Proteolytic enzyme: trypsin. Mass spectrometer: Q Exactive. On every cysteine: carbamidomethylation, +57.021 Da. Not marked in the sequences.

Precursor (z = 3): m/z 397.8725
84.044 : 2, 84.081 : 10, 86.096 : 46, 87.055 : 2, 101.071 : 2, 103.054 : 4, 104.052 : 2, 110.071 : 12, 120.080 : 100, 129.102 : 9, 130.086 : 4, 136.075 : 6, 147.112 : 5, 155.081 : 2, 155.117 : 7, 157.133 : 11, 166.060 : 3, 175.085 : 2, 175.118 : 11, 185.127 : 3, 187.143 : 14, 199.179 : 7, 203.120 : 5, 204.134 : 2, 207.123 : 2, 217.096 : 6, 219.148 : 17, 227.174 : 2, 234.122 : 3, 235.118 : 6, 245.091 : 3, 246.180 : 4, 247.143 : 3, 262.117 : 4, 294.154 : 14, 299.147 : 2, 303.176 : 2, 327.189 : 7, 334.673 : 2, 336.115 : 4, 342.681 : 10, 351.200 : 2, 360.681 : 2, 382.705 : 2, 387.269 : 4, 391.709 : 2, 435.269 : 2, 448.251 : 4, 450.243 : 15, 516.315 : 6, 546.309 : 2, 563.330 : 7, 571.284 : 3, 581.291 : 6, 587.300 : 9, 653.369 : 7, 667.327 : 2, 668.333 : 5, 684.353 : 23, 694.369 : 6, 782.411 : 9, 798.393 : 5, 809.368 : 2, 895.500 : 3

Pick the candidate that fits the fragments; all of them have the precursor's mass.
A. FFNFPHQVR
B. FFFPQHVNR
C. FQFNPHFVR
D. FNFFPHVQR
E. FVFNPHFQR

Option E.

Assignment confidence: 99%
Fragment ions: 120.080 -> imm(F), 684.353 -> y5, 219.148 -> a2, 450.243 -> y3, 294.154 -> y4^2, 110.071 -> imm(H), 175.118 -> y1, 342.681 -> y5^2, 587.300 -> y4, 235.118 -> internal-PH, 798.393 -> y6, 262.117 -> internal-FN, 234.122 -> internal-FN-28, 247.143 -> b2, 101.071 -> imm(Q), 303.176 -> y2, 667.327 -> y5-17, 84.044 -> imm(Q-17), 87.055 -> imm(N), 207.123 -> internal-PH-28